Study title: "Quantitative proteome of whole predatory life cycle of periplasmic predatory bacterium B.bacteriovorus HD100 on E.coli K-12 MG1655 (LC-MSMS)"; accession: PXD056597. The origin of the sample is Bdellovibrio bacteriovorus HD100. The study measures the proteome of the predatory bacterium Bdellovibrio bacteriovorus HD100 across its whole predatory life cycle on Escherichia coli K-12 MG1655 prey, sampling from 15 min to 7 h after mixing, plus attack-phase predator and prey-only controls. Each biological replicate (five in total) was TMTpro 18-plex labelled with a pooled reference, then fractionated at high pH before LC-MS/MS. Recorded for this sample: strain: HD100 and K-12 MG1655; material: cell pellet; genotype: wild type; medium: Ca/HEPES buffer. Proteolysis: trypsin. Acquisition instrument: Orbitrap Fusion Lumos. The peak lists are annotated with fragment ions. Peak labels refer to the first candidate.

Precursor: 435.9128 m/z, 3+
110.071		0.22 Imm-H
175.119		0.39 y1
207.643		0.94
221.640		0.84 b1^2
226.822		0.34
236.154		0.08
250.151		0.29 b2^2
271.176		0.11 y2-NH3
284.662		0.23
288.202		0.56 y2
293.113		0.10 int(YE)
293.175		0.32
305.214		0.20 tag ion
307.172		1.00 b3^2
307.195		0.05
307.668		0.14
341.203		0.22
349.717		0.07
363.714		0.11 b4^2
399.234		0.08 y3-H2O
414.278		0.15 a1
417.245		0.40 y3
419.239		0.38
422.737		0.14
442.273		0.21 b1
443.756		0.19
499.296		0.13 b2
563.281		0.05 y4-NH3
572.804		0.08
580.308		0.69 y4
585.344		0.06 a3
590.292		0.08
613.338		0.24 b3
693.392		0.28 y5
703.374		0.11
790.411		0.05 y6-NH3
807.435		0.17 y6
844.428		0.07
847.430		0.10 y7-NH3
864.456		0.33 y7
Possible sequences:
1. (+304.21)-HGNLYEIR: 99%
Mods: a TMTpro tag on the N-terminus | Chemical formula: C52[13C]7H93N15[15N]2O16 | Intensity explained: 66% | Source protein: Putative Phospholipase/Carboxylesterase (Bd1031, Q6MP35) | Protein positions: 257-264 | Taxon: Bdellovibrio bacteriovorus